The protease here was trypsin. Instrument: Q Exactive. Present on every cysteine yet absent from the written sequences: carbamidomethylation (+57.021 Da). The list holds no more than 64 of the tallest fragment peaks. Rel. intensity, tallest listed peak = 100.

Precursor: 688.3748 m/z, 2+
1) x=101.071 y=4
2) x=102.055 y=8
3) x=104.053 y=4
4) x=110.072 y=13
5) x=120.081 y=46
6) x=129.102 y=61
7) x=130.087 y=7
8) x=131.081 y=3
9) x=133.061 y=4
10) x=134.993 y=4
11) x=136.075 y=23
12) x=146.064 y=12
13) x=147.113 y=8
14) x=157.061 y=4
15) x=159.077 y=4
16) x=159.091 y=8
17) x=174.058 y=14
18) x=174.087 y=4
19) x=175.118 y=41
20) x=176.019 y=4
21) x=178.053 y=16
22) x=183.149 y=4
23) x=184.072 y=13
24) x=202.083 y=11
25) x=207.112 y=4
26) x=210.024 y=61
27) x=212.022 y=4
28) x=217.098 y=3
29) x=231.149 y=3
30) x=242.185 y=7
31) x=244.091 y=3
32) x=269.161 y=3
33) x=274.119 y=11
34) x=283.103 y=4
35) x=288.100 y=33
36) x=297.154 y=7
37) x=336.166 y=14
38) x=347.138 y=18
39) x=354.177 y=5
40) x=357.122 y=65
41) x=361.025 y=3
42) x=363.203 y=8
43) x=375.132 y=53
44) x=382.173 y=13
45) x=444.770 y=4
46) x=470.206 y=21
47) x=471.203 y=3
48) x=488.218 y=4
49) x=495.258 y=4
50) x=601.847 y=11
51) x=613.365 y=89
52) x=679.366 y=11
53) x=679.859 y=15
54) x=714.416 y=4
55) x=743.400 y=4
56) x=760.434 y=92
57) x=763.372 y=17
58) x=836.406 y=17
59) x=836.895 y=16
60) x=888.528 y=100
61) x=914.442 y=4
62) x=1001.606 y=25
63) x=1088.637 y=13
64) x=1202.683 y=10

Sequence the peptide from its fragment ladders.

The precursor has m/z 688.3748 and charge 2+, which gives a neutral mass of 1374.735 Da.

For the y series, read from the C-terminus and start from water plus a proton (19.018):
y1 175.118: +156.100 = R
y? 613.365: +438.247 = residues left unassigned
y? 760.434: +147.069 = F
y? 888.528: +128.094 = K
y? 1001.606: +113.078 = L/I
y? 1088.637: +87.031 = S
y? 1202.683: +114.046 = N
How far from the last y ion to MH+? 173.06 = M with the terminal +42.01

b ions: N-terminus first, starting mass one proton (1.007):
b1 174.058: +173.051 = M with the terminal +42.01
b2 288.100: +114.042 = N
b3 375.132: +87.032 = S
b4 488.218: +113.086 = L/I
b6 763.372: +275.154 = a gap that fits F + K (order open)

Reading, N- to C-terminus: (+42.01)-MNSLKF[gap 438.247]R (unresolved stretches are given as masses). Each L may be isoleucine.

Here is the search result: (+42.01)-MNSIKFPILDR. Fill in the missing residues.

438.247 Da is PILD, whose residues add up to 438.248.
The peptide's calculated mass is 1374.733 Da.

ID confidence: 0.99
Interpreted peaks: y1 (175.12), y5 (613.37), y6 (760.43), y7 (888.53), y7++ (444.77), y8 (1001.61), y9 (1088.64), y10 (1202.68), y10++ (601.85), b1 (174.06), b2 (288.10), b3 (375.13), b4 (488.22), b6 (763.37), y6-NH3 (743.40), b3-H2O (357.12), b4-H2O (470.21), a1 (146.06), a3 (347.14), parent-H2O++ (679.37), parent-NH3++ (679.86), int. NS-CO (174.09), int. NS-H2O (184.07), int. NS (202.08), int. IK (242.19), imm M (104.05), imm F (120.08)